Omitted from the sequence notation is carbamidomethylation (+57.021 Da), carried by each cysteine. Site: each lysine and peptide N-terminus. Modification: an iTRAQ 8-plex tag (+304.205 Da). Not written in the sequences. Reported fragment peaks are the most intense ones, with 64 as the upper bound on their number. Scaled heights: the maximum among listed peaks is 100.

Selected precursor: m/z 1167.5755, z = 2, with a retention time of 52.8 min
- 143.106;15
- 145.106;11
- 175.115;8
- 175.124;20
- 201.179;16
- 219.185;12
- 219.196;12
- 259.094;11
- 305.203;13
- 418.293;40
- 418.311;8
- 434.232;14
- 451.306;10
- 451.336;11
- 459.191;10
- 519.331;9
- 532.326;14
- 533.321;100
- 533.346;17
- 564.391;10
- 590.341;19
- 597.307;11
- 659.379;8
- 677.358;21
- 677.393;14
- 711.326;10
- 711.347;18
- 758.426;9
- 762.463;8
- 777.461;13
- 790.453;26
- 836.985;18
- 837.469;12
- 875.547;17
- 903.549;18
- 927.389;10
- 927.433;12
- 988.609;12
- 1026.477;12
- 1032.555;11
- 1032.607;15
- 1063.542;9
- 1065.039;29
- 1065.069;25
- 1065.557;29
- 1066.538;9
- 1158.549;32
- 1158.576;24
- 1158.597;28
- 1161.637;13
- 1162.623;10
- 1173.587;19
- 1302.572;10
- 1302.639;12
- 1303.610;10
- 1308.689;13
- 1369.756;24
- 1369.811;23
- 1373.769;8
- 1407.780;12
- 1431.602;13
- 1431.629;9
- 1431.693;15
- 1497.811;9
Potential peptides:
1. LDGSILEEFVSENYTASR | very high, 99%
PTMs: only the fixed ones
Formula: C95[13C]7H160N25[15N]O36
Monoisotopic mass: 2333.1694 Da
Mass error: -14.1 ppm
Bond coverage: 13 of 17
Residues the ladder does not order: S4-I5, S11-E12, T15-S17
Labelled peaks: y1 at 175.115; b1 at 418.293; y4 at 434.232; b2 at 533.321; b3 at 590.341; y5 at 597.307; b4-H2O at 659.379; y6 at 711.347; a5 at 762.463; b5 at 790.453; a6 at 875.547; b6 at 903.549; y8 at 927.433; y9 at 1026.477; b7 at 1032.607; precursor-H2O++ at 1158.597; b8 at 1161.637; y11 at 1302.572; b9 at 1308.689; b10 at 1407.780; y12 at 1431.629

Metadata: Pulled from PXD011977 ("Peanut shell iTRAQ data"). Sample: Arachis hypogaea. Recorded for this sample: run type: fraction series; material: shell; extract: high-pH reversed-phase peptide fraction; itraq channels: mixed treatment conditions. enzyme=trypsin. Source instrument: TripleTOF 5600.